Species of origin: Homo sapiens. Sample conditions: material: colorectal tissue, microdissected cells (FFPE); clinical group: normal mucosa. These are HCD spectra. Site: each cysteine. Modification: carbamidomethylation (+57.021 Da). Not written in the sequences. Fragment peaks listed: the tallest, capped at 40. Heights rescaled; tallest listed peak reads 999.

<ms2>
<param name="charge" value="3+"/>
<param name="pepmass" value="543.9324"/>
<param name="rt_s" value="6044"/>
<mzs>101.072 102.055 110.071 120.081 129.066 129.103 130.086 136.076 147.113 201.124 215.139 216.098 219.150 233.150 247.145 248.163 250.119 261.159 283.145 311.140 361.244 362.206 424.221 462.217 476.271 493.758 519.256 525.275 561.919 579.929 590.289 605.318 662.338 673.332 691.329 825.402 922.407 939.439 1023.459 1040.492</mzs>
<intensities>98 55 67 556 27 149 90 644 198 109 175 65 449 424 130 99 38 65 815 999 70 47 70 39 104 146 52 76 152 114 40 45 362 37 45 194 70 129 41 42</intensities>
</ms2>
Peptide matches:
* FVGSQATNYGEDLTK: 99%
Mods: none | Calculated monoisotopic mass: 1628.7682 Da | Bonds covered: 11 of 14 | Protein's organism: Homo sapiens | Neutral mass: 1628.775 Da
Peak labels:
136.076  immonium Y
120.081  immonium F
219.150  a2
662.338  y6
147.113  y1
825.402  y7
215.139  internal-LT
129.103  y1-H2O
247.145  b2
939.439  y8
476.271  y4
248.163  y2
101.072  immonium Q
130.086  y1-NH3
361.244  y3
922.407  y8-NH3
216.098  internal-SQ
102.055  immonium E
519.256  b5
605.318  y5
1040.492  y9
1023.459  y9-NH3
590.289  b6
673.332  b7-H2O